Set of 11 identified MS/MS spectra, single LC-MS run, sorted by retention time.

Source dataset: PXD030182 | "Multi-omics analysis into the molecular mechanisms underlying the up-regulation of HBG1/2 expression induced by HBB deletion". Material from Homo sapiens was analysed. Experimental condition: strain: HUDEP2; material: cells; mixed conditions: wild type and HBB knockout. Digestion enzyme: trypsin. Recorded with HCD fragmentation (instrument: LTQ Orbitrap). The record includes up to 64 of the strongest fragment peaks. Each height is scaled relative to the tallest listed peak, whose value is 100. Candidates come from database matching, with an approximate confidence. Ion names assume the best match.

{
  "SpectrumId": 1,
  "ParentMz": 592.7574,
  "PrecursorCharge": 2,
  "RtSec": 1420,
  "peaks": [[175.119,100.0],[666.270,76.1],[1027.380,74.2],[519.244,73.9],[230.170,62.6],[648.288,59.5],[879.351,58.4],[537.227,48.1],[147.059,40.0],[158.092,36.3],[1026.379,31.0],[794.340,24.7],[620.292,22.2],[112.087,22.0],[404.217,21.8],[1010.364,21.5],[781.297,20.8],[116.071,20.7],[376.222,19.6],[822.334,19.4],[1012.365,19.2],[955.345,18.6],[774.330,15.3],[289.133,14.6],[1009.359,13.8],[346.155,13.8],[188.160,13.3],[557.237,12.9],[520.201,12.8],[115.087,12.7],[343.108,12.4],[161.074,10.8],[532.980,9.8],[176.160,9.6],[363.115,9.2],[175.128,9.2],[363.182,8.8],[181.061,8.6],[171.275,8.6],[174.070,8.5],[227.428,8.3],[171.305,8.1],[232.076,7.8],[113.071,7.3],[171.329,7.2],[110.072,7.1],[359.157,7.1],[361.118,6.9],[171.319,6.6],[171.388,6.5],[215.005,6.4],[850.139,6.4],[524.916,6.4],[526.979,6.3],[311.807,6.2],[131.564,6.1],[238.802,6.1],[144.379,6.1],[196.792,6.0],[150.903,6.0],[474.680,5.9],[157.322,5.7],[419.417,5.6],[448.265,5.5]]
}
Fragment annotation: 175.119: y(1) +R | 363.182: y(3) +GM | 537.227: y(4) +C[+71.0371] | 666.270: y(5) +E | 781.297: y(6) +D | 404.217: b(1) +[+229.1629]-C[+71.0371] | 519.244: b(2) +D | 648.288: b(3) +E | 822.334: b(4) +C[+71.0371] | 879.351: b(5) +G | 158.092: y(1)-NH3 | 289.133: y(2)-NH3 | 346.155: y(3)-NH3 | 520.201: y(4)-NH3 | 376.222: a(1) | 620.292: a(3) | 794.340: a(4) | 232.076: int. C[+71.0371]G | 343.108: int. EC[+71.0371]G-H2O | 361.118: int. EC[+71.0371]G | 363.115: int. C[+71.0371]GM | 112.087: imm. R-NH3 | 230.170: cleaved tag
Candidates:
* [+229.1629]-C[+71.0371]DEC[+71.0371]GMR [90%]
Observed mass: 1183.500 Da

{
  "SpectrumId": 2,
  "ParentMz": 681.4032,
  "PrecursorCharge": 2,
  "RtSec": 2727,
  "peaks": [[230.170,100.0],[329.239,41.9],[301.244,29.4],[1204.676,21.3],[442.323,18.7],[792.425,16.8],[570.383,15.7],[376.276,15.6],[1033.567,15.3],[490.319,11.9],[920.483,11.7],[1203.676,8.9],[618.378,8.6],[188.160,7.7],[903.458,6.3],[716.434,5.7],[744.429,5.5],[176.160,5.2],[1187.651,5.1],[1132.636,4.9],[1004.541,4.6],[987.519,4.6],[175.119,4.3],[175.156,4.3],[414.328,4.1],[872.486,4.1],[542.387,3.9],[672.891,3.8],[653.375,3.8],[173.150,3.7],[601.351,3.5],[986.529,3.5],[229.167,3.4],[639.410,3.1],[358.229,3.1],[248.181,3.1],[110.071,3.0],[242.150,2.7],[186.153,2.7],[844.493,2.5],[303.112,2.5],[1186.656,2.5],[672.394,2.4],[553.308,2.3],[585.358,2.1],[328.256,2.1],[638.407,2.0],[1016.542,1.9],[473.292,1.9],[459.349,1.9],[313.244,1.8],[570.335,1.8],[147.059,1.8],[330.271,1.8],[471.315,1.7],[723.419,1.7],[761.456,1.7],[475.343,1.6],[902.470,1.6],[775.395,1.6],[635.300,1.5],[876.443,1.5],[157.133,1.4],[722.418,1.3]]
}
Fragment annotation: 376.276: y(1) +K[+229.1629] | 490.319: y(2) +N | 618.378: y(3) +Q | 792.425: y(4) +C[+71.0371] | 920.483: y(5) +Q | 1033.567: y(6) +I | 329.239: b(1) +[+229.1629]-V | 442.323: b(2) +I | 570.383: b(3) +Q | 744.429: b(4) +C[+71.0371] | 872.486: b(5) +Q | 986.529: b(6) +N | 473.292: y(2)-NH3 | 601.351: y(3)-NH3 | 775.395: y(4)-NH3 | 903.458: y(5)-NH3 | 1016.542: y(6)-NH3 | 301.244: a(1) | 414.328: a(2) | 542.387: a(3) | 716.434: a(4) | 844.493: a(5) | 672.394: precursor-H2O(2+) | 672.891: precursor-NH3(2+) | 242.150: int. IQ | 303.112: int. QC[+71.0371] | 230.170: cleaved tag
Candidates:
* [+229.1629]-VIQC[+71.0371]QNK[+229.1629] [90%]
Observed mass: 1360.792 Da

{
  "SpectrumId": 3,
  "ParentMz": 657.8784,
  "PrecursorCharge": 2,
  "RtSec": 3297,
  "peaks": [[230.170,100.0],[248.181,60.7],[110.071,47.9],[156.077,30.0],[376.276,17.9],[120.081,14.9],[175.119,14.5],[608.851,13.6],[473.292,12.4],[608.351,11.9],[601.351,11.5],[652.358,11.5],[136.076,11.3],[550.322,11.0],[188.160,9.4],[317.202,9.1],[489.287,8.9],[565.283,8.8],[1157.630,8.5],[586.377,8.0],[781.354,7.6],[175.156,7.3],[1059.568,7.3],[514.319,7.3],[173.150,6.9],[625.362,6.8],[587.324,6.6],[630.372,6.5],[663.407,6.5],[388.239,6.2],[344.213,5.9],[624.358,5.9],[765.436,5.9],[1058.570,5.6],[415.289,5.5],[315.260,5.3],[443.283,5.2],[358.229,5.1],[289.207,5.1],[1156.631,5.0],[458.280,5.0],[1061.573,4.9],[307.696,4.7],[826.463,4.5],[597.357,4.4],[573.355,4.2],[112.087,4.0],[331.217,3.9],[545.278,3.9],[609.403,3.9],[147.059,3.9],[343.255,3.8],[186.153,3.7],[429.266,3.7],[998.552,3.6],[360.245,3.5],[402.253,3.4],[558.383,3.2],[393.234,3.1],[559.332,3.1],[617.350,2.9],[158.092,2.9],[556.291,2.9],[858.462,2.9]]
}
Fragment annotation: 376.276: y(1) +K[+229.1629] | 550.322: y(2) +C[+71.0371] | 663.407: y(3) +I | 826.463: y(4) +Y | 998.552: y(6) +AT | 317.202: b(1) +[+229.1629]-S | 388.239: b(2) +A | 489.287: b(3) +T | 765.436: b(5) +YI | 289.207: a(1) | 360.245: a(2) | 136.076: imm. Y | 230.170: cleaved tag
Candidates:
* [+229.1629]-SATYIC[+71.0371]K[+229.1629] [90%]
Observed mass: 1313.742 Da

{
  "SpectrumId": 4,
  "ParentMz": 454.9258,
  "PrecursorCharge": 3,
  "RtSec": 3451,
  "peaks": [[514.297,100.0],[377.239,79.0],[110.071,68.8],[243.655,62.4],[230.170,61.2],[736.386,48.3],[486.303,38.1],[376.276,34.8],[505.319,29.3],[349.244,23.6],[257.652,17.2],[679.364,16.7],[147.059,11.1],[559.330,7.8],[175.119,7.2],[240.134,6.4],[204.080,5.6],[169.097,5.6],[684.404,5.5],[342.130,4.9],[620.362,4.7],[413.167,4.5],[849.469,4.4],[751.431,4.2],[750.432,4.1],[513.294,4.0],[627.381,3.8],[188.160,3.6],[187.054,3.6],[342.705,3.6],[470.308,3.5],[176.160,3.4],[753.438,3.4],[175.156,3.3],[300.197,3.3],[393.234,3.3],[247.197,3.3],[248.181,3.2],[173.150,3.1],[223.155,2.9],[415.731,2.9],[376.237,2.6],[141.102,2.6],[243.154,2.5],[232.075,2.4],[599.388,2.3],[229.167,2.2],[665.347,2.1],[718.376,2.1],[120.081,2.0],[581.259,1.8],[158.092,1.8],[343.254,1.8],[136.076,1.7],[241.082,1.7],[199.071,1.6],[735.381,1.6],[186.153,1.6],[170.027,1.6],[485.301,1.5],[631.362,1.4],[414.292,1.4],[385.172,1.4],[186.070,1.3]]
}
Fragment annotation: 376.276: y(1) +K[+229.1629] | 505.319: y(2) +E | 679.364: y(3) +C[+71.0371] | 736.386: y(4) +G | 849.469: y(5) +I | 377.239: b(1) +[+229.1629]-F | 514.297: b(2) +H | 257.652: b(2)(2+) | 627.381: b(3) +I | 684.404: b(4) +G | 342.705: b(4)(2+) | 718.376: y(4)-H2O | 349.244: a(1) | 486.303: a(2) | 599.388: a(3) | 204.080: int. GC[+71.0371]-CO | 232.075: int. GC[+71.0371] | 110.071: imm. H | 120.081: imm. F | 230.170: cleaved tag
Candidates:
* [+229.1629]-FHIGC[+71.0371]EK[+229.1629] [90%]
Observed mass: 1361.756 Da

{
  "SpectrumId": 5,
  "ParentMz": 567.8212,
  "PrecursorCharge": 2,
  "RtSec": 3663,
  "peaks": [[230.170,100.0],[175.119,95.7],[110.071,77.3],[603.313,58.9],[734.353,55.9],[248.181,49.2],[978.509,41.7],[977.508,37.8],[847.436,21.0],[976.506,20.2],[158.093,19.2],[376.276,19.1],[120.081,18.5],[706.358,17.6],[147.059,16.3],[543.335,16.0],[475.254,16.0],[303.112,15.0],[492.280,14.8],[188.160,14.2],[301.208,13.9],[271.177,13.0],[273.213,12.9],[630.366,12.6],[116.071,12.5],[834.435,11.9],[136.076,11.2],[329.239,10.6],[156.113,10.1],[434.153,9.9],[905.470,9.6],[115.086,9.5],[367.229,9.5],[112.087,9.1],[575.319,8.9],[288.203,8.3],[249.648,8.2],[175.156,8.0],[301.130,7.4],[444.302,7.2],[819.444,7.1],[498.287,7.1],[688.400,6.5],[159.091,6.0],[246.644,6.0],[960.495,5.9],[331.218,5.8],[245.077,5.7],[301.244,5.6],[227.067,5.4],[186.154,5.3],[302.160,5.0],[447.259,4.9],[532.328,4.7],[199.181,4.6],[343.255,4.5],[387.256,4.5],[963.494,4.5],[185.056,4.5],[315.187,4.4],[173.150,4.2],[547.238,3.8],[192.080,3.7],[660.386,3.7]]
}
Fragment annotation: 175.119: y(1) +R | 288.203: y(2) +L | 532.328: y(4) +ML | 660.386: y(5) +Q | 834.435: y(6) +C[+71.0371] | 301.208: b(1) +[+229.1629]-A | 475.254: b(2) +C[+71.0371] | 603.313: b(3) +Q | 734.353: b(4) +M | 847.436: b(5) +L | 158.093: y(1)-NH3 | 271.177: y(2)-NH3 | 273.213: a(1) | 447.259: a(2) | 575.319: a(3) | 706.358: a(4) | 819.444: a(5) | 434.153: int. C[+71.0371]QM | 547.238: int. C[+71.0371]QML | 112.087: imm. R-NH3 | 230.170: cleaved tag
Candidates:
* [+229.1629]-AC[+71.0371]QMLLR [90%]
Observed mass: 1133.628 Da

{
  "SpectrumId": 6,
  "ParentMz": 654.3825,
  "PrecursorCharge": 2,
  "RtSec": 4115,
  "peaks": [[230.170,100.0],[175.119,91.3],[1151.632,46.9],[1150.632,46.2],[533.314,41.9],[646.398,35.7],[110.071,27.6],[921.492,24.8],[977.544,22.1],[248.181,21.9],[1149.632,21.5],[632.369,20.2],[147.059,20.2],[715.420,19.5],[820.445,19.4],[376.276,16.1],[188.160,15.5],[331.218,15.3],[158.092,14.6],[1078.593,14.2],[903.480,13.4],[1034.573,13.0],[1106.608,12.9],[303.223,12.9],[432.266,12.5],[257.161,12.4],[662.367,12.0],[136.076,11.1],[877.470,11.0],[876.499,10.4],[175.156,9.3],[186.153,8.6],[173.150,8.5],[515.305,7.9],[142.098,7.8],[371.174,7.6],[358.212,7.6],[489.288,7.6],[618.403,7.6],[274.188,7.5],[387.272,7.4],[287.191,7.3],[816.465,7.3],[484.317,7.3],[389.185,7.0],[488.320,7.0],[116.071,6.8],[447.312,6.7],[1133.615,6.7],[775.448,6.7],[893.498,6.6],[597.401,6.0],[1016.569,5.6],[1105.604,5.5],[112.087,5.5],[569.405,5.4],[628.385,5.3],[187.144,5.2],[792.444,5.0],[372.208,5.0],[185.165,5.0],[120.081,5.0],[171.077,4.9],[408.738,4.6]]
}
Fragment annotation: 175.119: y(1) +R | 274.188: y(2) +V | 387.272: y(3) +L | 488.320: y(4) +T | 662.367: y(5) +C[+71.0371] | 775.448: y(6) +I | 876.499: y(7) +T | 977.544: y(8) +T | 331.218: b(1) +[+229.1629]-T | 432.266: b(2) +T | 533.314: b(3) +T | 646.398: b(4) +I | 820.445: b(5) +C[+71.0371] | 921.492: b(6) +T | 1034.573: b(7) +L | 158.092: y(1)-NH3 | 257.161: y(2)-NH3 | 515.305: b(3)-H2O | 628.385: b(4)-H2O | 903.480: b(6)-H2O | 1016.569: b(7)-H2O | 303.223: a(1) | 618.403: a(4) | 792.444: a(5) | 893.498: a(6) | 371.174: int. TIC[+71.0371]-H2O | 389.185: int. TIC[+71.0371] | 112.087: imm. R-NH3 | 230.170: cleaved tag
Candidates:
* [+229.1629]-TTTIC[+71.0371]TLVR [90%]
Observed mass: 1306.750 Da

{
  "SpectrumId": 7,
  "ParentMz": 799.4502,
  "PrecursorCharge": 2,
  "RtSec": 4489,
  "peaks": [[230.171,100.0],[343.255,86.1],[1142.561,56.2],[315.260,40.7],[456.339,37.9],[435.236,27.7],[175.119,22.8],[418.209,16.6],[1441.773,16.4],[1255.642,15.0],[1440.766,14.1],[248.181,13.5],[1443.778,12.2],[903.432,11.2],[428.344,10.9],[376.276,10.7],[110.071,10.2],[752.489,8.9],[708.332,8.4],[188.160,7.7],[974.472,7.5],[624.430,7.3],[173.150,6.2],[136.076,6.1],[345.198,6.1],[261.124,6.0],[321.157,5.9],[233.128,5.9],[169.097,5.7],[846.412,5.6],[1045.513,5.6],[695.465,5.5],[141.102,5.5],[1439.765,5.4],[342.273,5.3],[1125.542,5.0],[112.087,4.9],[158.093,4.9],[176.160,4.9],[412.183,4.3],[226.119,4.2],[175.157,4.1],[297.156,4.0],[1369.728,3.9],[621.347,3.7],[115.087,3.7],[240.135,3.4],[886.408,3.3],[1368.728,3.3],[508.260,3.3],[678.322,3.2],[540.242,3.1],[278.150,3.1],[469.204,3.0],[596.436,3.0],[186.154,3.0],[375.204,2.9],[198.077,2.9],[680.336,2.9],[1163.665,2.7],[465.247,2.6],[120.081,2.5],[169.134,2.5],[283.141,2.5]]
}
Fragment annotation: 175.119: y(1) +R | 435.236: y(3) +PY | 678.322: y(6) +GGE | 846.412: y(8) +PA | 903.432: y(9) +G | 974.472: y(10) +A | 1045.513: y(11) +A | 1142.561: y(12) +P | 1255.642: y(13) +L | 343.255: b(1) +[TMT6plex]-L | 456.339: b(2) +L | 624.430: b(4) +PA | 695.465: b(5) +A | 752.489: b(6) +G | 1163.665: b(11) | 158.093: y(1)-NH3 | 321.157: y(2)-NH3 | 418.209: y(3)-NH3 | 886.408: y(9)-NH3 | 1125.542: y(12)-NH3 | 315.260: a(1) | 428.344: a(2) | 596.436: a(4) | 141.102: int. PA-CO | 169.097: int. PA | 226.119: int. AGP | 233.128: int. PY-CO | 240.135: int. PAA | 261.124: int. PY | 283.141: int. GPAG | 297.156: int. PAAG | 412.183: int. PAGGE | 465.247: int. PAAGPA | 112.087: imm. R-NH3 | 136.076: imm. Y | 230.171: cleaved tag
Candidates:
* [TMT6plex]-LLPAAGPAGGEPYR [99%]
PTMs: a TMT 6/10/11-plex tag on the N-terminus; Monoisotopic mass: 1596.8827 Da; Observed mass: 1596.886 Da

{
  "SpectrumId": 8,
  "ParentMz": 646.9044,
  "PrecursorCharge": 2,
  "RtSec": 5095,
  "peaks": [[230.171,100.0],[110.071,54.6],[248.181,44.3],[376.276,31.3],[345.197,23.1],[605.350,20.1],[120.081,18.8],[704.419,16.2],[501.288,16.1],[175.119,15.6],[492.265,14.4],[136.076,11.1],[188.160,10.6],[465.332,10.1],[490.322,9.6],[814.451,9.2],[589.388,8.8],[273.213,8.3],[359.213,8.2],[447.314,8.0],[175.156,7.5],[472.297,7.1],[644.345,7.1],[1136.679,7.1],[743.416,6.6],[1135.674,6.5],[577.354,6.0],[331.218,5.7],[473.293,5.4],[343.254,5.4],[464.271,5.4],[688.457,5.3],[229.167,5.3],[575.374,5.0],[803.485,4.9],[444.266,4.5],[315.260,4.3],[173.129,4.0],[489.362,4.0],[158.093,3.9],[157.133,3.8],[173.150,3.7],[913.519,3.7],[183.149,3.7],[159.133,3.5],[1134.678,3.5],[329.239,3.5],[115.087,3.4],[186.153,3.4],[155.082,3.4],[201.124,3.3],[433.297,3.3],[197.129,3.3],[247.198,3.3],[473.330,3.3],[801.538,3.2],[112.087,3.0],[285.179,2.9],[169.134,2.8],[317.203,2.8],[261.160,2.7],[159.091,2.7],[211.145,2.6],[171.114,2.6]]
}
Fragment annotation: 376.276: y(1) +K[TMT6plex] | 490.322: y(2) +N | 589.388: y(3) +V | 688.457: y(4) +V | 801.538: y(5) +L | 345.197: b(1) +[TMT6plex]-D | 492.265: b(2) +F | 605.350: b(3) +L | 704.419: b(4) +V | 803.485: b(5) +V | 473.293: y(2)-NH3 | 317.203: a(1) | 464.271: a(2) | 577.354: a(3) | 120.081: imm. F | 230.171: cleaved tag
Candidates:
* [TMT6plex]-DFLVVNK[TMT6plex] [99%]
PTMs: a TMT 6/10/11-plex tag on the N-terminus and a TMT 6/10/11-plex tag on K7; Monoisotopic mass: 1291.7906 Da; Observed mass: 1291.794 Da

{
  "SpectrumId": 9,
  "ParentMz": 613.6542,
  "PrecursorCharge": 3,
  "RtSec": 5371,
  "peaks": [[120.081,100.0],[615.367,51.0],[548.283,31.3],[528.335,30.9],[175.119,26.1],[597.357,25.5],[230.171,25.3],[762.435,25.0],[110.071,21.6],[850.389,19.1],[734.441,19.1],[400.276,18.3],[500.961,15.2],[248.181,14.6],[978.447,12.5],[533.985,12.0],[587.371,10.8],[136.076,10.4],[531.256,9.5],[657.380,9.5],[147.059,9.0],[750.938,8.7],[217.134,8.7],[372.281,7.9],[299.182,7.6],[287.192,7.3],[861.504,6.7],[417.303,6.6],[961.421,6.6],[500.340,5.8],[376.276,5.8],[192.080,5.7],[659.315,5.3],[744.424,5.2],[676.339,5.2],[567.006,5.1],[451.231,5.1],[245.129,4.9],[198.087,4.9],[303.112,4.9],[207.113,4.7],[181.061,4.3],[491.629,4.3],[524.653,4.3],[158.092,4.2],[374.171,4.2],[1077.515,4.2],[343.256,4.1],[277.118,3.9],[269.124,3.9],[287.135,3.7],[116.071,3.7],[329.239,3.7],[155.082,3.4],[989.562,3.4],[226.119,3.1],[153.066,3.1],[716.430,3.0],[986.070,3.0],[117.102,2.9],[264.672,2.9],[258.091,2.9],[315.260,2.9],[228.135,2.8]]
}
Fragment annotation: 175.119: y(1) +R | 451.231: y(3) +FE | 226.119: y(3)(2+) | 548.283: y(4) +P | 676.339: y(5) +Q | 850.389: y(6) +C[+71.0371] | 978.447: y(7) +Q | 1077.515: y(8) +V | 287.192: b(1) +[+229.1629]-G | 400.276: b(2) +L | 528.335: b(3) +Q | 615.367: b(4) +S | 762.435: b(5) +F | 861.504: b(6) +V | 989.562: b(7) +Q | 158.092: y(1)-NH3 | 287.135: y(2)-NH3 | 531.256: y(4)-NH3 | 659.315: y(5)-NH3 | 961.421: y(7)-NH3 | 597.357: b(4)-H2O | 744.424: b(5)-H2O | 372.281: a(2) | 500.340: a(3) | 587.371: a(4) | 734.441: a(5) | 217.134: int. PF-CO | 228.135: int. VQ | 245.129: int. PF | 277.118: int. FE | 303.112: int. QC[+71.0371] | 374.171: int. PFE | 120.081: imm. F | 230.171: cleaved tag
Candidates:
* [+229.1629]-GLQSFVQC[+71.0371]QPFER [90%]
Observed mass: 1837.941 Da

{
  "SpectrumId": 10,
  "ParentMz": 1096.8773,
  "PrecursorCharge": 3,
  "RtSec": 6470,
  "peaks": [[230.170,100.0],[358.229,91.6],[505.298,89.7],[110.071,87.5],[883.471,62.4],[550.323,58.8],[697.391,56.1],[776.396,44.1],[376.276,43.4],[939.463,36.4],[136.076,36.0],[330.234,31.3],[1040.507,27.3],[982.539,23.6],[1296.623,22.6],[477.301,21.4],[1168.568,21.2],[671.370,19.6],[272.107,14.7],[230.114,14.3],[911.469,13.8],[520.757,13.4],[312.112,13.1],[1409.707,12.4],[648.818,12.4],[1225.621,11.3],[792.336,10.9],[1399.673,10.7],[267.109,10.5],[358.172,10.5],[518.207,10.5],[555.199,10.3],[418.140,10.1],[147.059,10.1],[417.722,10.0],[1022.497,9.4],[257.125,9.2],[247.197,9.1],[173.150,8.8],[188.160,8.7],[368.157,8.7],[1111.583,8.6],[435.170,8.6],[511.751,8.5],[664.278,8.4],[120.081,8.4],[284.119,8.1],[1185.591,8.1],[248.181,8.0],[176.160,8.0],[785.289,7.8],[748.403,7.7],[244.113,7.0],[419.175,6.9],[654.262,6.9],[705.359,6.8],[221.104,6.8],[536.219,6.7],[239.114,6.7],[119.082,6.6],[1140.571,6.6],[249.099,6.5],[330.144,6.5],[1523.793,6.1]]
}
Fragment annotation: 376.276: y(1) +K[+229.1629] | 550.323: y(2) +C[+71.0371] | 697.391: y(3) +F | 883.471: y(4) +W | 982.539: y(5) +V | 1111.583: y(6) +E | 1225.621: y(7) +N | 1399.673: y(8) +C[+71.0371] | 358.229: b(1) +[+229.1629]-Q | 505.298: b(2) +F | 776.396: b(4) +PC[+71.0371] | 939.463: b(5) +Y | 1040.507: b(6) +T | 1168.568: b(7) +Q | 1296.623: b(8) +Q | 1409.707: b(9) +I | 1022.497: b(6)-H2O | 330.234: a(1) | 477.301: a(2) | 748.403: a(4) | 911.469: a(5) | 1140.571: a(7) | 230.114: int. TQ | 239.114: int. EH-CO | 244.113: int. PC[+71.0371]-CO | 249.099: int. EH-H2O | 257.125: int. QQ | 267.109: int. EH | 272.107: int. PC[+71.0371] | 284.119: int. HC[+71.0371]-CO | 312.112: int. HC[+71.0371] | 358.172: int. TQQ | 368.157: int. TEH | 418.140: int. C[+71.0371]NE | 419.175: int. FPC[+71.0371] | 435.170: int. PC[+71.0371]Y | 536.219: int. PC[+71.0371]YT | 555.199: int. EHC[+71.0371]N | 664.278: int. PC[+71.0371]YTQ | 792.336: int. PC[+71.0371]YTQQ | 110.071: imm. H | 120.081: imm. F | 136.076: imm. Y | 230.170: cleaved tag
Candidates:
* [+229.1629]-QFPC[+71.0371]YTQQILTEHC[+71.0371]NEVWFC[+71.0371]K[+229.1629] [90%]
Observed mass: 3287.610 Da

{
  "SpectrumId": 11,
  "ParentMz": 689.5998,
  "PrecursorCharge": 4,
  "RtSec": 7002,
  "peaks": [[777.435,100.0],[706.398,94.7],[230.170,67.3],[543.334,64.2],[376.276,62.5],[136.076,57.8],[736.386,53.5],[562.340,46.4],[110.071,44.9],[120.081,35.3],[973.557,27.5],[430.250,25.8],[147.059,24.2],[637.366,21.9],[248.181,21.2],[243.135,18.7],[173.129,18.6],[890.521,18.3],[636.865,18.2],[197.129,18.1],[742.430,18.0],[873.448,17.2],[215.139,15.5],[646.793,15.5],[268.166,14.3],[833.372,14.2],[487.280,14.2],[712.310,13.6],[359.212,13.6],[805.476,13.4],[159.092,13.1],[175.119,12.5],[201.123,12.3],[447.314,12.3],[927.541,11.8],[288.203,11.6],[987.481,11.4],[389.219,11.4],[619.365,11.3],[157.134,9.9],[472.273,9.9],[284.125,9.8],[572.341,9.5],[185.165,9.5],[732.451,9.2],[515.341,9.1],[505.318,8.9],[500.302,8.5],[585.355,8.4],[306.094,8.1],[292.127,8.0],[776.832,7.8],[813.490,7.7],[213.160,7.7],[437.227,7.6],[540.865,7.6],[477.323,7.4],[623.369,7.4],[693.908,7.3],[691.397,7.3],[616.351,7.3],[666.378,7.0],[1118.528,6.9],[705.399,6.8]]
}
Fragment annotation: 376.276: y(1) +K[+229.1629] | 505.318: y(2) +E | 562.340: y(3) +G | 736.386: y(4) +C[+71.0371] | 873.448: y(5) +H | 437.227: y(5)(2+) | 987.481: y(6) +N | 1118.528: y(7) +M | 646.793: y(8)(2+) +C[+71.0371] | 712.310: y(9)(2+) +M | 776.832: y(10)(2+) +E | 833.372: y(11)(2+) +L | 359.212: b(1) +[+229.1629]-E | 430.250: b(2) +A | 543.334: b(3) +L | 706.398: b(4) +Y | 777.435: b(5) +A | 890.521: b(6) +L | 973.557: b(7)-H2O | 515.341: a(3) | 173.129: int. TV-CO | 185.165: int. VL-CO | 197.129: int. LT-H2O | 201.123: int. TV | 213.160: int. VL | 215.139: int. LT | 243.135: int. LE | 306.094: int. MC[+71.0371] | 110.071: imm. H | 136.076: imm. Y | 230.170: cleaved tag
Candidates:
* [+229.1629]-EALYALTVLEMC[+71.0371]MNHC[+71.0371]GEK[+229.1629] [90%]
Observed mass: 2754.370 Da